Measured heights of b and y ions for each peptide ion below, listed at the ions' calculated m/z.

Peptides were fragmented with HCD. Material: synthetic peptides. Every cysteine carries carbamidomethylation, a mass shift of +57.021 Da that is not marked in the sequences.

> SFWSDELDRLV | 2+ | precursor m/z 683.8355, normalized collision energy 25
"118.09","0.030" (y1)
"231.17","0.120" (y2)
"235.11","0.400" (b2)
"387.27","0.120" (y3)
"421.19","0.260" (b3)
"502.30","0.250" (y4)
"508.22","0.120" (b4)
"566.79","0.890" (y9(2+))
"568.75","0.240" (b9(2+))
"615.38","0.230" (y5)
"623.25","0.040" (b5)
"625.30","0.060" (b10(2+))
"640.32","0.040" (y10(2+))
"744.43","0.200" (y6)
"752.29","0.050" (b6)
"859.45","0.420" (y7)
"865.37","0.020" (b7)
"946.48","1.000" (y8)
"980.40","0.020" (b8)
"1132.56","0.630" (y9)
"1136.50","0.190" (b9)
"1249.58","0.050" (b10)

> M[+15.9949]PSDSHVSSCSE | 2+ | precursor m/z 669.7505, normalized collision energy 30
"148.06","0.420" (y1)
"235.09","1.000" (y2)
"245.10","0.350" (b2)
"395.12","0.420" (y3)
"472.69","0.110" (b9(2+))
"482.16","0.130" (y4)
"552.71","0.180" (b10(2+))
"569.19","0.180" (y5)
"596.22","0.250" (b11(2+))
"671.25","0.210" (b6)
"770.31","0.290" (b7)
"857.35","0.230" (b8)
"1007.37","0.130" (y9)
"1094.41","0.180" (y10)
"1191.44","0.120" (b11)

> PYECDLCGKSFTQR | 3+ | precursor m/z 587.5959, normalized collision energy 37
"175.12","0.250" (y1)
"261.12","0.250" (b2)
"303.18","0.090" (y2)
"383.71","0.020" (y6(2+))
"390.17","0.150" (b3)
"404.23","0.200" (y3)
"412.22","0.030" (y7(2+))
"492.24","0.240" (y8(2+))
"548.78","0.150" (y9(2+))
"550.20","0.070" (b4)
"551.29","0.280" (y4)
"606.30","0.090" (y10(2+))
"638.33","1.000" (y5)
"665.22","0.240" (b5)
"686.31","0.250" (y11(2+))
"750.83","0.150" (y12(2+))
"766.42","0.170" (y6)
"778.31","0.020" (b6)
"823.44","0.740" (y7)
"832.36","0.140" (y13(2+))
"983.47","0.600" (y8)
"1096.56","0.160" (y9)
"1211.58","0.140" (y10)
"1371.61","0.080" (y11)

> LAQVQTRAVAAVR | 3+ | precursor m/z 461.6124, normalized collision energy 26
"175.12","0.020" (y1)
"185.13","0.120" (b2)
"313.19","0.050" (b3)
"371.74","0.010" (y7(2+))
"416.26","0.050" (y4)
"422.26","0.060" (y8(2+))
"486.29","0.180" (y9(2+))
"535.83","0.380" (y10(2+))
"586.37","0.010" (y6)
"599.85","1.000" (y11(2+))
"635.37","0.710" (y12(2+))

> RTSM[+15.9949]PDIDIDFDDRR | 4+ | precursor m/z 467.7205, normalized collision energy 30
"166.11","0.120" (y2(2+))
"175.12","0.200" (y1)
"223.63","0.260" (y3(2+))
"246.62","0.050" (b4(2+))
"258.16","0.040" (b2)
"295.14","0.010" (b5(2+))
"331.22","0.200" (y2)
"345.19","0.460" (b3)
"352.66","0.080" (b6(2+))
"354.67","0.460" (y5(2+))
"412.19","0.130" (y6(2+))
"446.25","0.050" (y3)
"459.55","0.270" (y11(3+))
"468.73","0.610" (y7(2+))
"492.22","1.000" (b4)
"526.24","0.810" (y8(2+))
"561.27","0.010" (y4)
"582.79","0.920" (y9(2+))
"640.30","0.320" (y10(2+))
"688.83","0.580" (y11(2+))
"704.30","0.200" (b6)
"708.34","0.060" (y5)
"932.41","0.020" (b8)

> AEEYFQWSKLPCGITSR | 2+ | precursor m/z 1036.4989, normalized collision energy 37
"175.12","0.110" (y1)
"201.09","0.600" (b2)
"262.15","0.050" (y2)
"330.13","0.530" (b3)
"363.20","0.080" (y3)
"476.28","0.020" (y4)
"493.19","0.150" (b4)
"516.29","0.030" (y9(2+))
"533.30","0.080" (y5)
"640.26","0.070" (b5)
"693.33","0.060" (y6)
"768.32","0.020" (b6)
"790.39","1.000" (y7)
"903.47","0.320" (y8)
"954.40","0.020" (b7)
"1031.57","0.190" (y9)
"1041.43","0.010" (b8)
"1118.60","0.440" (y10)
"1282.61","0.020" (b10)
"1304.68","0.340" (y11)
"1432.74","0.130" (y12)
"1579.80","0.060" (y13)

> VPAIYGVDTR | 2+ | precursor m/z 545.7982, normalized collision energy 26
"175.12","0.030" (y1)
"197.13","0.110" (b2)
"268.17","0.150" (b3)
"355.68","0.030" (y6(2+))
"381.25","0.110" (b4)
"391.19","0.020" (y3)
"490.26","0.020" (y4)
"496.26","1.000" (y9(2+))
"544.31","0.060" (b5)
"547.28","0.210" (y5)
"700.40","0.030" (b7)
"710.35","0.420" (y6)
"823.43","0.160" (y7)
"894.47","0.280" (y8)
"991.52","0.090" (y9)

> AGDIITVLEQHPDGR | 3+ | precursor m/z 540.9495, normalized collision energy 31
"129.07","0.130" (b2)
"175.12","0.030" (y1)
"232.14","0.470" (y2)
"244.09","0.960" (b3)
"291.14","0.050" (y5(2+))
"347.17","0.040" (y3)
"355.17","0.050" (y6(2+))
"357.18","0.360" (b4)
"419.69","0.100" (y7(2+))
"444.22","0.690" (y4)
"470.26","0.050" (b5)
"476.24","0.590" (y8(2+))
"525.77","0.370" (y9(2+))
"571.31","0.050" (b6)
"576.29","1.000" (y10(2+))
"581.28","0.400" (y5)
"632.84","0.700" (y11(2+))
"689.38","0.070" (y12(2+))
"709.34","0.270" (y6)
"746.89","0.030" (y13(2+))
"775.40","0.060" (y14(2+))
"838.38","0.380" (y7)
"951.46","0.420" (y8)
"1050.53","0.130" (y9)
"1151.58","0.080" (y10)

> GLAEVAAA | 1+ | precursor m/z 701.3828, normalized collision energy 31
"161.09","0.160" (y2)
"171.11","0.400" (b2)
"232.13","0.090" (y3)
"242.15","0.940" (b3)
"331.20","0.070" (y4)
"371.19","1.000" (b4)
"470.26","0.270" (b5)
"541.30","0.230" (b6)
"612.34","0.080" (b7)